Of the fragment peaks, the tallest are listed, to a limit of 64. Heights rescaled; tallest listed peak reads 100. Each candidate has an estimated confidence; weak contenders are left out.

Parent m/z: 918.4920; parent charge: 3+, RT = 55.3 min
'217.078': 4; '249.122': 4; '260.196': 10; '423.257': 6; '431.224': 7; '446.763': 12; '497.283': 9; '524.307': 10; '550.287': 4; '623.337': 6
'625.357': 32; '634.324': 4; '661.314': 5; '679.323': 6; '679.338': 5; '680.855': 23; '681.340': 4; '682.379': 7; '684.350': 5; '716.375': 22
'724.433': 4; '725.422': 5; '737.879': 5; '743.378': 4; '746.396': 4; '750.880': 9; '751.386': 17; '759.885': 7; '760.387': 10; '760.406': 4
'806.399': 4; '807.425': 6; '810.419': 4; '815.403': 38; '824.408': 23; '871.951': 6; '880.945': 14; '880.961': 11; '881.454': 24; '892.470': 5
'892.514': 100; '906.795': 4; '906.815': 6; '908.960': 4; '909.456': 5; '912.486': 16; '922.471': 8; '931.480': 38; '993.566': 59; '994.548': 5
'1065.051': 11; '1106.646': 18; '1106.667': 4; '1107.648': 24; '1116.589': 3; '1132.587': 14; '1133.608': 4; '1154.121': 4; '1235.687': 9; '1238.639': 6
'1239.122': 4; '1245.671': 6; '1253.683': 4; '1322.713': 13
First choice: TFTVTEKPEVIDASELTPAVTTYKL (confidence 99%)
PTMs: none; Error: +4.3 ppm; Share of listed intensity explained: 82%; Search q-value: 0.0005; Organism: Streptococcus sp.; Neutral mass: 2752.454 Da; Specificity: one end was not made by the enzyme
Peak assignments:
b2: 249.122
y2: 260.196
y3: 423.257
b4-18: 431.224
y8^2: 446.763
y9^2: 497.283
y4: 524.307
b5: 550.287
b11^2: 623.337
y5: 625.357
b6-18: 661.314
b6: 679.323
b12^2: 680.855
b13^2: 716.375
y6: 724.433
y14-17^2: 746.396
b14-18^2: 750.880
b14-17^2: 751.386
b14^2: 759.885
b14^2 isotope: 760.387
b7: 807.425
b15-18^2: 815.403
b15^2: 824.408
b16-18^2: 871.951
b16^2: 880.945
y8: 892.514
precursor-18^3: 912.486
b17-18^2: 922.471
b17^2: 931.480
y9: 993.566
b20^2: 1065.051
y10: 1106.646
y10 isotope: 1107.648
b10: 1132.587
y11: 1235.687
b23-18^2: 1238.639
b23-17^2: 1239.122
b11: 1245.671
y12: 1322.713

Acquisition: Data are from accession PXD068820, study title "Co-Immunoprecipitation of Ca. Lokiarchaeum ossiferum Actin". The sample was obtained from Candidatus Lokiarchaeum ossiferum. Experimental condition: material: formaldehyde-crosslinked cell lysate; treatment: anti-Lokiactin antibody pull-down; extract: immunoprecipitation, on-bead digest. Cleavage enzyme: trypsin. Mass spectrometer used: timsTOF HT.